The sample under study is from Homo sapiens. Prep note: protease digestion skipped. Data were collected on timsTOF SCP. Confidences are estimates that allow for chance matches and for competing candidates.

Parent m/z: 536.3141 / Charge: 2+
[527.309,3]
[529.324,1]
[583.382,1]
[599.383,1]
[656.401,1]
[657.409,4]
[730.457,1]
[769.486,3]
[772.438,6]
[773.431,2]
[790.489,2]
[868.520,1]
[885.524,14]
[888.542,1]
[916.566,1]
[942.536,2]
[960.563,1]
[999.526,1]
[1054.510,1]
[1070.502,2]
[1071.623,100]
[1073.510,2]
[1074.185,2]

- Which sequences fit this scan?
  SVLDKLLFH (prob. 0.99)

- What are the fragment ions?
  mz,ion
527.309,prec-H2O^2+
656.401,b6
657.409,y5
769.486,b7
772.438,y6
773.431,y6 isotope
885.524,y7
916.566,b8
1071.623,prec

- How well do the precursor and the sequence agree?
  Theoretical m/z 536.3135; mass error +1.1 ppm.

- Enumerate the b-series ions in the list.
  b6, b7 and b8.

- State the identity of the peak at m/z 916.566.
  The peak at m/z 916.566 is b8: the first 8 residues (SVLDKLLF), charge 1+.

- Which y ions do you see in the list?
  y5, y6 and y7.